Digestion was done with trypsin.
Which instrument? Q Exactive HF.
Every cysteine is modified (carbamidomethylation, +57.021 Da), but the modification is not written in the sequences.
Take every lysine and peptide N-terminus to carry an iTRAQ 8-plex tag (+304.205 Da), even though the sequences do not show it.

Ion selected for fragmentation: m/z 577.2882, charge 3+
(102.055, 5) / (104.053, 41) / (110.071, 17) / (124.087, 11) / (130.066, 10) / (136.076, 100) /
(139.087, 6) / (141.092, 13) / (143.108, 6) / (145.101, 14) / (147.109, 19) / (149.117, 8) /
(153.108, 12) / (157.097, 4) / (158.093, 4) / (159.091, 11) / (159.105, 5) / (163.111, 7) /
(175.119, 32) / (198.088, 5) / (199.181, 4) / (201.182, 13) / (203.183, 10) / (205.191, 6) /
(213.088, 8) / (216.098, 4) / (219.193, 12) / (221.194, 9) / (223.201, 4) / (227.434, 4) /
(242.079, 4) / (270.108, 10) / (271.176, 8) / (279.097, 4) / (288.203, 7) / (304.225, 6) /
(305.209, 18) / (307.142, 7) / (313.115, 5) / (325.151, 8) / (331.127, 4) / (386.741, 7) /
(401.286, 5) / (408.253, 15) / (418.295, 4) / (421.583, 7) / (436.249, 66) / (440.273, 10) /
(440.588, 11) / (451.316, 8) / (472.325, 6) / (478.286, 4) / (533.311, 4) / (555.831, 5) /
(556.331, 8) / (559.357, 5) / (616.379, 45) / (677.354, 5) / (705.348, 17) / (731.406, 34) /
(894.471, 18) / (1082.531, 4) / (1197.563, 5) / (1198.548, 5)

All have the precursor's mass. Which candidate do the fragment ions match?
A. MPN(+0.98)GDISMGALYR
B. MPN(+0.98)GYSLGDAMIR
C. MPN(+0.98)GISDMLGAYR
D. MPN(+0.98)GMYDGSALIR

Choice D, MPN(+0.98)GMYDGSALIR. Count of matched b and y ions: 6 for A, 7 for B, 6 for C and 13 for D.

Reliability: 98%
Assigned peaks:
175.119 → y1 +R
288.203 → y2 +I
401.286 → y3 +L
472.325 → y4 +A
559.357 → y5 +S
616.379 → y6 +G
731.406 → y7 +D
894.471 → y8 +Y
1082.531 → y10 +GM
1197.563 → y11 +N(+0.98)
436.249 → b1 +M
533.311 → b2 +P
705.348 → b4 +N(+0.98)G
158.093 → y1-NH3
271.176 → y2-NH3
198.088 → GSA-H2O internal
213.088 → PN(+0.98) internal
216.098 → GSA internal
270.108 → PN(+0.98)G internal
279.097 → YD internal
331.127 → DGSA internal
104.053 → M immonium
136.076 → Y immonium